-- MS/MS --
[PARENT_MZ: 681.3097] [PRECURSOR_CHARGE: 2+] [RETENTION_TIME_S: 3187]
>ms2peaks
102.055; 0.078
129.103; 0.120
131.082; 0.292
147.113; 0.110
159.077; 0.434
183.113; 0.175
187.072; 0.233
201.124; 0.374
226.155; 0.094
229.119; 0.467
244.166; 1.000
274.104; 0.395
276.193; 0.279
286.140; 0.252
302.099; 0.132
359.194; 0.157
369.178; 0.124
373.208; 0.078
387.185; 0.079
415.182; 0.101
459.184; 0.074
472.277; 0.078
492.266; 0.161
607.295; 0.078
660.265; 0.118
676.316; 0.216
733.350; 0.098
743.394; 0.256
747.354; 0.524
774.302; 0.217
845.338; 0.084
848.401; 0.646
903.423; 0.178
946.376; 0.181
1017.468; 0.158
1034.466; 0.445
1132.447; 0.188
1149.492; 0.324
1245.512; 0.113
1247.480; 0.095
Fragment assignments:
147.113,y(1)
244.166,y(2)
359.194,y(3)
472.277,y(4)
743.394,y(7)
903.423,y(8)
1017.468,y(9)
159.077,b(2)
274.104,b(3)
459.184,b(5)
129.103,y(1)-H2O
226.155,y(2)-H2O
131.082,a(2)
Putative IDs:
* SADANC(cam)GDVIDPK | very likely
Modified residues: carbamidomethylation on C6
Formula: C54H88N16O23S
Calculated monoisotopic mass: 1360.5929 Da
Cleavages seen: 9 of 12
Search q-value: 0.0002

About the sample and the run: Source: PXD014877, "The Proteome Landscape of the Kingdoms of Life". Conditions of this sample: organism: Gallus gallus; fraction: high-pH fraction 7. Digest: trypsin. Spectra from Q Exactive, fragmentation method HCD.